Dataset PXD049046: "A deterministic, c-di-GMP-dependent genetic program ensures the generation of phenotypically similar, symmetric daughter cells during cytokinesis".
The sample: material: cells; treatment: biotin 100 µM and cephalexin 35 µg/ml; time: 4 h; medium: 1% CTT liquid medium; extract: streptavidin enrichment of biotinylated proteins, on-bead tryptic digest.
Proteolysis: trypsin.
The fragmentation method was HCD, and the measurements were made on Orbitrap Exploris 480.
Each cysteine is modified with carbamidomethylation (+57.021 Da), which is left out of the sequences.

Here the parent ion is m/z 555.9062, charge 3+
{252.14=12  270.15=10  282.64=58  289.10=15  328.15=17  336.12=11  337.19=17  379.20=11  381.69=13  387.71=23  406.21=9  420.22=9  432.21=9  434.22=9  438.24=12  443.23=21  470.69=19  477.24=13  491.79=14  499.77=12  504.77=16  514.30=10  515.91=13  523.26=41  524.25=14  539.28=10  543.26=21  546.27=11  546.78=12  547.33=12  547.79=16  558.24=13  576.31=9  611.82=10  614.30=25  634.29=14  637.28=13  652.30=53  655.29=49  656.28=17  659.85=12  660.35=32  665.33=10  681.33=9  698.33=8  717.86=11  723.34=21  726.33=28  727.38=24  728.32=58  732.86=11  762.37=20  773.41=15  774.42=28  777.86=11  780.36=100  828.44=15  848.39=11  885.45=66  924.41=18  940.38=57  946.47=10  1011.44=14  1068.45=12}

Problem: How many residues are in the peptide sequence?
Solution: 17 residues in total.

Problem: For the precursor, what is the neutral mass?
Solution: 1664.697 Da; that is (m/z − 1.00728) times 3.

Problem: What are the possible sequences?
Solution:
#1 PAPATCGACGAEGSMTK [very high]

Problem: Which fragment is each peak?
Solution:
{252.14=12[PAT-H2O internal]  270.15=10[PAT internal]  282.64=58[?]  289.10=15[CGA internal]  328.15=17[?]  336.12=11[?]  337.19=17[b4]  379.20=11[y3]  381.69=13[?]  387.71=23[?]  406.21=9[?]  420.22=9[b5-H2O]  432.21=9[?]  434.22=9[?]  438.24=12[b5]  443.23=21[?]  470.69=19[y9++]  477.24=13[?]  491.79=14[?]  499.77=12[?]  504.77=16[?]  514.30=10[?]  515.91=13[?]  523.26=41[y5]  524.25=14[?]  539.28=10[?]  543.26=21[?]  546.27=11[?]  546.78=12[?]  547.33=12[?]  547.79=16[?]  558.24=13[PATCGA internal]  576.31=9[?]  611.82=10[?]  614.30=25[?]  634.29=14[y6-H2O]  637.28=13[b7-H2O]  652.30=53[y6]  655.29=49[b7]  656.28=17[?]  659.85=12[?]  660.35=32[?]  665.33=10[?]  681.33=9[?]  698.33=8[a8]  717.86=11[?]  723.34=21[y7]  726.33=28[b8]  727.38=24[?]  728.32=58[?]  732.86=11[?]  762.37=20[?]  773.41=15[?]  774.42=28[?]  777.86=11[?]  780.36=100[y8]  828.44=15[?]  848.39=11[?]  885.45=66[?]  924.41=18[?]  940.38=57[y9]  946.47=10[?]  1011.44=14[y10]  1068.45=12[y11]}

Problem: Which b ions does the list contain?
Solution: b4, b5, b7 and b8.

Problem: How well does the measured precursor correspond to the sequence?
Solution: The theoretical value, m/z 555.9058, yields a relative error of +0.7 ppm.